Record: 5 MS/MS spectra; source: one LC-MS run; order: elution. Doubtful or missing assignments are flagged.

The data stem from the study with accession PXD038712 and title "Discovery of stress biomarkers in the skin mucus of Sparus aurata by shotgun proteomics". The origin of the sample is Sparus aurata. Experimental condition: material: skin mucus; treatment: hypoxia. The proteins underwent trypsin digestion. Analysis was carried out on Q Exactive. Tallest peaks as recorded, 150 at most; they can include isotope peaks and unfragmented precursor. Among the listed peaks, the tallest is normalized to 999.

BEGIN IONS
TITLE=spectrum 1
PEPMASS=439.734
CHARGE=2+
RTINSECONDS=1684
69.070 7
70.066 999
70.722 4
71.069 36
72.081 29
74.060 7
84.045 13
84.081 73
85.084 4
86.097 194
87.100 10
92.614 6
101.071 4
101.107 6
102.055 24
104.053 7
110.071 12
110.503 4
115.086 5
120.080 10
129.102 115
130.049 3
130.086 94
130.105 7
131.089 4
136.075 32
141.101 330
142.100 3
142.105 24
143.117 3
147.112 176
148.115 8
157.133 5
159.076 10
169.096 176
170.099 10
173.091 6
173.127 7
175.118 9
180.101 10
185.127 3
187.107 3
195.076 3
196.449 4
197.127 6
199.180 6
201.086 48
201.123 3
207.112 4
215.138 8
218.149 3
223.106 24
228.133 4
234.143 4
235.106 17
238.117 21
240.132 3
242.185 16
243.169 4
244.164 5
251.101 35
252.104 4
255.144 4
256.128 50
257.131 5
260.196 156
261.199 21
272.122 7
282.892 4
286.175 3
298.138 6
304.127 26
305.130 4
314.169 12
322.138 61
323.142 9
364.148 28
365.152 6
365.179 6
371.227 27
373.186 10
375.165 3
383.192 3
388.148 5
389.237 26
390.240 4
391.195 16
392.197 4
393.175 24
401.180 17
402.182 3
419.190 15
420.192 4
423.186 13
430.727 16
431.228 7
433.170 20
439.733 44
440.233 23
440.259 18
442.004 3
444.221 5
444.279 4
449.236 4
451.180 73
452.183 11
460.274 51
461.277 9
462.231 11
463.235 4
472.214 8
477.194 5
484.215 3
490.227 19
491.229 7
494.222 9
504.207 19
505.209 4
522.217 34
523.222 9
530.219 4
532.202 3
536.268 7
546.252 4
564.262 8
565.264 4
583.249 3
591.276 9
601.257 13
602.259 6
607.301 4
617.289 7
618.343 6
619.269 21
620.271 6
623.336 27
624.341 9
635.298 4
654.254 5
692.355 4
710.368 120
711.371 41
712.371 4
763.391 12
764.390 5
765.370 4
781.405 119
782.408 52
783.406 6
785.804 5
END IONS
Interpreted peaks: 147.112 = y1 +K; 260.196 = y2 +I; 389.237 = y3 +E; 460.274 = y4 +A; 623.336 = y5 +Y; 710.368 = y6 +S; 781.405 = y7 +A; 169.096 = b2 +PA; 256.128 = b3 +S; 419.190 = b4 +Y; 490.227 = b5 +A; 619.269 = b6 +E; 129.102 = y1-H2O; 130.086 = y1-NH3; 242.185 = y2-H2O; 243.169 = y2-NH3; 371.227 = y3-H2O; 692.355 = y6-H2O; 763.391 = y7-H2O; 238.117 = b3-H2O; 401.180 = b4-H2O; 472.214 = b5-H2O; 601.257 = b6-H2O; 141.101 = a2; 228.133 = a3; 391.195 = a4; 462.231 = a5; 591.276 = a6; 430.727 = parent-H2O 2+; 439.733 = parent 2+; 159.076 = int(AS); 173.091 = int(AE-CO); 201.086 = int(AE); 207.112 = int(YA-CO); 223.106 = int(SY-CO); 235.106 = int(YA); 251.101 = int(SY); 304.127 = int(ASY-H2O); 314.169 = int(AEI); 322.138 = int(ASY); 364.148 = int(YAE); 393.175 = int(ASYA); 451.180 = int(SYAE); 70.066 = immonium P; 84.045 = immonium E-H2O; 84.081 = immonium K-NH3; 86.097 = immonium L/I; 101.107 = immonium K; 102.055 = immonium E; 136.075 = immonium Y; 71.069 = immonium P isotope; 85.084 = immonium K-NH3 isotope; 87.100 = immonium L/I isotope; 130.105 = y1-H2O isotope; 131.089 = y1-NH3 isotope; 142.105 = a2 isotope; 148.115 = y1 isotope; 170.099 = b2 isotope; 252.104 = int(SY) isotope; 257.131 = b3 isotope; 261.199 = y2 isotope; 305.130 = int(ASY-H2O) isotope; 323.142 = int(ASY) isotope; 365.152 = int(YAE) isotope; 390.240 = y3 isotope; 392.197 = a4 isotope; 402.182 = b4-H2O isotope; 420.192 = b4 isotope; 431.228 = parent-H2O 2+ isotope; 440.233 = parent 2+ isotope; 452.183 = int(SYAE) isotope; 461.277 = y4 isotope; 463.235 = a5 isotope; 491.229 = b5 isotope; 602.259 = b6-H2O isotope; 620.271 = b6 isotope; 624.341 = y5 isotope; 711.371 = y6 isotope; 712.371 = y6 2nd isotope; 764.390 = y7-H2O isotope; 782.408 = y7 isotope; 783.406 = y7 2nd isotope
Peptide candidates:
1. PASYAEIK 99%
Elemental formula: C40H63N9O13; Calculated mass: 877.4545 Da

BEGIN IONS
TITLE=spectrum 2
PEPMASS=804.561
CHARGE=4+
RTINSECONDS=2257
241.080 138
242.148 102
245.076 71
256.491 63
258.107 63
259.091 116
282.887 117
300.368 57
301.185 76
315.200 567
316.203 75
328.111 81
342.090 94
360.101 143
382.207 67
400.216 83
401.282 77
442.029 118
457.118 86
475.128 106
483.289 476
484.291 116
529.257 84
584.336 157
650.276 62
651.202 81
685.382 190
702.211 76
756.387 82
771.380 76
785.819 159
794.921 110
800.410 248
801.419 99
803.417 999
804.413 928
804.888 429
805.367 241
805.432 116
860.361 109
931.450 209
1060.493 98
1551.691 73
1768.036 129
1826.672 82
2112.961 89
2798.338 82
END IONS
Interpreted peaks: 315.200 = y3 +PAK; 483.289 = y5 +PA; 242.148 = y5 2+; 584.336 = y6 +T; 685.382 = y7 +T; 800.410 = y8 +D; 931.450 = y9 +M; 1060.493 = y10 +E; 400.216 = b4; 529.257 = b5 +E; 860.361 = b8 +SED; 382.207 = b4-H2O; 241.080 = int(EE-H2O); 245.076 = int(ED); 259.091 = int(EE); 342.090 = int(DED-H2O); 360.101 = int(DED); 475.128 = int(DEDD); 316.203 = y3 isotope; 484.291 = y5 isotope; 801.419 = y8 isotope
Peptide candidates:
1. AAKEESEDEDDDDEDDSEEEMDTTPAPAK at M+2 90%
Elemental formula: C125H189N31O66S; Calculated mass: 3212.2107 Da

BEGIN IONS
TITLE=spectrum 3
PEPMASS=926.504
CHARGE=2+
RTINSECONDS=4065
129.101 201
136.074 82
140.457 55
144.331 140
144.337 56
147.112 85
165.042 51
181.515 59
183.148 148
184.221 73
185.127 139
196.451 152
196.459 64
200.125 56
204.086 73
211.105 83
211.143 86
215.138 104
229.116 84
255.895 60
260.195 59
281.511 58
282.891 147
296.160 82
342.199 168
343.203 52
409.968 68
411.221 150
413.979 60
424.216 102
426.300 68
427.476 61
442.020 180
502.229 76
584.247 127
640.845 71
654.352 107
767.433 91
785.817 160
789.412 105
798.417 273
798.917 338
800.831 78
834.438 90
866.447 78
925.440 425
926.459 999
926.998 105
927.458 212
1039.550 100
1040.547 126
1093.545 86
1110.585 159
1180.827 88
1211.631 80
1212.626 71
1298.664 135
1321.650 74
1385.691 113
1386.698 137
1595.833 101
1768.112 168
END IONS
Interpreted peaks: 147.112 = y1 +K; 260.195 = y2 +I; 654.352 = y5 +HQE; 767.433 = y6 +I; 1039.550 = y9 +GSQ; 1110.585 = y10 +A; 1211.631 = y11 +T; 1298.664 = y12 +S; 1385.691 = y13 +S; 1595.833 = y15 +PL; 798.417 = y15 2+; 185.127 = b2 +LA; 129.101 = y1-H2O; 789.412 = y15-H2O 2+; 798.917 = y15 2+ isotope; 1040.547 = y9 isotope; 1212.626 = y11 isotope; 1386.698 = y13 isotope
Peptide candidates:
1. LAAPLSSTAGSQIHQEIK at M+1 99%
Elemental formula: C80H135N23O27; Calculated mass: 1849.9898 Da

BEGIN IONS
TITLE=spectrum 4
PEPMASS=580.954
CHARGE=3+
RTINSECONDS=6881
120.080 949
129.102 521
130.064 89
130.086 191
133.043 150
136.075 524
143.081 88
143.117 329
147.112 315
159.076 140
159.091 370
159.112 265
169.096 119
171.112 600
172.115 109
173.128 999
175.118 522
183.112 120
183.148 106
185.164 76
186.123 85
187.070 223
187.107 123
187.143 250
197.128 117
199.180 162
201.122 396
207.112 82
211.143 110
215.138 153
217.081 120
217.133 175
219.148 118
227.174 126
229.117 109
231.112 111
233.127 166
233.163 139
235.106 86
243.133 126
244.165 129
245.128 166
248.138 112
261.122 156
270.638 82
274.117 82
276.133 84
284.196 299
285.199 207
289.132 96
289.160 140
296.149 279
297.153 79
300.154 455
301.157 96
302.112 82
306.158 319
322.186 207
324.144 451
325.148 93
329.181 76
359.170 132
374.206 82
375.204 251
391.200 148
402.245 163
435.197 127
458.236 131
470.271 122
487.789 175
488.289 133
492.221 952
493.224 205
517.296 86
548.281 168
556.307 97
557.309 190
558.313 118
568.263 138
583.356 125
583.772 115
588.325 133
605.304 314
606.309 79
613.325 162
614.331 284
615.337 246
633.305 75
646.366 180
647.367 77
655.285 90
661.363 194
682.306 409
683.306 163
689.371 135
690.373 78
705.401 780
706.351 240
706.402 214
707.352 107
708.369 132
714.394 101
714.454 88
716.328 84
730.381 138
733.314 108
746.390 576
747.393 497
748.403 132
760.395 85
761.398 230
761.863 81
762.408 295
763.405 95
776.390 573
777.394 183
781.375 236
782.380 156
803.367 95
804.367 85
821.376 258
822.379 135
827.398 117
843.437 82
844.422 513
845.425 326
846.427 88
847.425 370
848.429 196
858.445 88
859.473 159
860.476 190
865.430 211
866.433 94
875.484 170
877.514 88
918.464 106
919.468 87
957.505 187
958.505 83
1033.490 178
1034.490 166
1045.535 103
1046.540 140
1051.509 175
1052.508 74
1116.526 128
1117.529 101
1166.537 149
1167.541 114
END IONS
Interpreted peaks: 175.118 = y1 +R; 306.158 = y2 +M; 492.221 = y4 +GE; 605.304 = y5 +I; 706.351 = y6 +T; 821.376 = y7 +D; 435.197 = b3 +YRD; 548.281 = b4 +L; 661.363 = b5 +I; 776.390 = b6 +D; 847.425 = b7 +A; 918.464 = b8 +A; 1033.490 = b9 +D; 289.132 = y2-NH3; 803.367 = y7-H2O; 1116.526 = b10-H2O; 300.154 = int(IDA); 136.075 = immonium Y; 301.157 = int(IDA) isotope; 493.224 = y4 isotope; 606.309 = y5 isotope; 707.352 = y6 isotope; 777.394 = b6 isotope; 804.367 = y7-H2O isotope; 822.379 = y7 isotope; 848.429 = b7 isotope; 919.468 = b8 isotope; 1034.490 = b9 isotope; 1117.529 = b10-H2O isotope
Peptide candidates:
1. YRDLIDAADTIGEMR at M+2 99%
Elemental formula: C73H119N21O26S; Calculated mass: 1737.8356 Da

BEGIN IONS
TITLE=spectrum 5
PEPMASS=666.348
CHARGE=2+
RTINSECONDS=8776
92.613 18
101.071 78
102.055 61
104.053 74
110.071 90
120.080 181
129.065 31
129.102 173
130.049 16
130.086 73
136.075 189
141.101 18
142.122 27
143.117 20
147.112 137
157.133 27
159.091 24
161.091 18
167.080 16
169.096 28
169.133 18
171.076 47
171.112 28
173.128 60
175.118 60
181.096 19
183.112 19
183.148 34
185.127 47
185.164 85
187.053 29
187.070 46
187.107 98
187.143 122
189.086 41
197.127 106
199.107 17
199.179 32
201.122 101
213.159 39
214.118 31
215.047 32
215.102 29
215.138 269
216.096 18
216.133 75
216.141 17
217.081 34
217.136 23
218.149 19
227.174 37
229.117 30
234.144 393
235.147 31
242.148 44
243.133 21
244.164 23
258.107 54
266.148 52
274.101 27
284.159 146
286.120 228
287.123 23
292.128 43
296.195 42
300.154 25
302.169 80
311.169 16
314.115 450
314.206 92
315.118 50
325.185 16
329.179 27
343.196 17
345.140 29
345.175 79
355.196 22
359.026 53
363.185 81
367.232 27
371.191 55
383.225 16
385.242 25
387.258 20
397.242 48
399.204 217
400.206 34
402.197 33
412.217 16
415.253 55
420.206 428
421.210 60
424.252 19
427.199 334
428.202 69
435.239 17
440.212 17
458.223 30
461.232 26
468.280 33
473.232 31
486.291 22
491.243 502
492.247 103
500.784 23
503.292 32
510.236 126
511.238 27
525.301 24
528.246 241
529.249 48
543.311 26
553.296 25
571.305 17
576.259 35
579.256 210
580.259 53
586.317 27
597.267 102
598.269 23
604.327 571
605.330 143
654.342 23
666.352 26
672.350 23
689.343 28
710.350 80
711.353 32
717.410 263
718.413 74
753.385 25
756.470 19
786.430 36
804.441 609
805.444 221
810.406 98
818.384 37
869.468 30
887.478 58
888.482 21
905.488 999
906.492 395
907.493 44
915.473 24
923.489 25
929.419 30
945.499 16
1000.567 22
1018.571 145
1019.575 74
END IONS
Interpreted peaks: 147.112 = y1 +K; 234.144 = y2 +S; 363.185 = y3 +E; 420.206 = y4 +G; 491.243 = y5 +A; 604.327 = y6 +L; 717.410 = y7 +I; 804.441 = y8 +S; 905.488 = y9 +T; 1018.571 = y10 +I; 215.047 = b2 +C[Pyro-carbamidomethyl]A; 314.115 = b3 +V; 427.199 = b4 +I; 528.246 = b5 +T; 129.102 = y1-H2O; 130.086 = y1-NH3; 216.133 = y2-H2O; 345.175 = y3-H2O; 402.197 = y4-H2O; 473.232 = y5-H2O; 586.317 = y6-H2O; 786.430 = y8-H2O; 887.478 = y9-H2O; 1000.567 = y10-H2O; 500.784 = y10-H2O 2+; 510.236 = b5-H2O; 597.267 = b6-H2O; 710.350 = b7-H2O; 187.053 = a2; 286.120 = a3; 399.204 = a4; 101.071 = int(AG-CO); 129.065 = int(AG); 143.117 = int(AV-CO); 157.133 = int(LA-CO); 161.091 = int(TS-CO); 171.076 = int(TS-H2O); 171.112 = int(AV); 173.128 = int(SI-CO); 183.112 = int(SI-H2O); 185.127 = int(LA); 185.164 = int(VI-CO); 187.070 = int(GE); 187.143 = int(IT-CO); 189.086 = int(TS); 197.127 = int(IT-H2O); 199.179 = int(IL-CO); 201.122 = int(SI); 213.159 = int(VI); 215.138 = int(IT); 217.081 = int(ES); 227.174 = int(IL); 242.148 = int(LAG); 258.107 = int(AGE); 274.101 = int(GES); 284.159 = int(ITS-H2O); 296.195 = int(VIT-H2O); 302.169 = int(ITS); 314.206 = int(VIT); 345.140 = int(AGES); 371.191 = int(LAGE); 385.242 = int(AVIT); 415.253 = int(ITSI); 102.055 = immonium E; 216.141 = int(IT) isotope; 217.136 = y2-H2O isotope; 235.147 = y2 isotope; 287.123 = a3 isotope; 315.118 = b3 isotope; 400.206 = a4 isotope; 421.210 = y4 isotope; 428.202 = b4 isotope; 492.247 = y5 isotope; 511.238 = b5-H2O isotope; 529.249 = b5 isotope; 598.269 = b6-H2O isotope; 605.330 = y6 isotope; 711.353 = b7-H2O isotope; 718.413 = y7 isotope; 805.444 = y8 isotope; 888.482 = y9-H2O isotope; 906.492 = y9 isotope; 907.493 = y9 2nd isotope; 1019.575 = y10 isotope
Peptide candidates:
1. C[Pyro-carbamidomethyl]AVITSILAGESK 75%
2. something else 25%